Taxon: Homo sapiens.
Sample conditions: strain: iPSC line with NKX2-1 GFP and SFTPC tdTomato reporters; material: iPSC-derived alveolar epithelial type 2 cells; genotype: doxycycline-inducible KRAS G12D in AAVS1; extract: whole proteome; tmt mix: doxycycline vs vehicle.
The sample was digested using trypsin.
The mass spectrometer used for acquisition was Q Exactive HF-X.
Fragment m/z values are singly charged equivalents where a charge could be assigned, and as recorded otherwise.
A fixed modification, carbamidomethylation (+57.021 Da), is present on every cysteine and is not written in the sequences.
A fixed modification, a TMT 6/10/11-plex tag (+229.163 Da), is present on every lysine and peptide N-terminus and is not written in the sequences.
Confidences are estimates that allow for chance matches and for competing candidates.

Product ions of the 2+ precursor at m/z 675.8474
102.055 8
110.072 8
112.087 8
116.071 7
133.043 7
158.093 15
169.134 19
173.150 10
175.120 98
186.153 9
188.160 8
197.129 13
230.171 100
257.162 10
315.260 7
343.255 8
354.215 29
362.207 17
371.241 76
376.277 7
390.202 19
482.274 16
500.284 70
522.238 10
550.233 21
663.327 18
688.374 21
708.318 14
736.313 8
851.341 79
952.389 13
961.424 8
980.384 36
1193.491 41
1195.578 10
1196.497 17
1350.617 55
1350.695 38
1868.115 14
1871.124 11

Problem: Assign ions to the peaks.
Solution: 175.120 y1 | 663.327 y5 | 343.255 b1 | 688.374 b4 | 158.093 y1-NH3 | 315.260 a1 | 1350.695 prec | 102.055 imm. E | 112.087 imm. R-NH3 | 133.043 imm. C(cam) | 230.171 tag ion

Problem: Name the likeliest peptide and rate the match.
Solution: LTEDLSCQR - secure

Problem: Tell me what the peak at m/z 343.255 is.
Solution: The peak at m/z 343.255 is assigned to b1, which represents the first residue (L), charge 1+.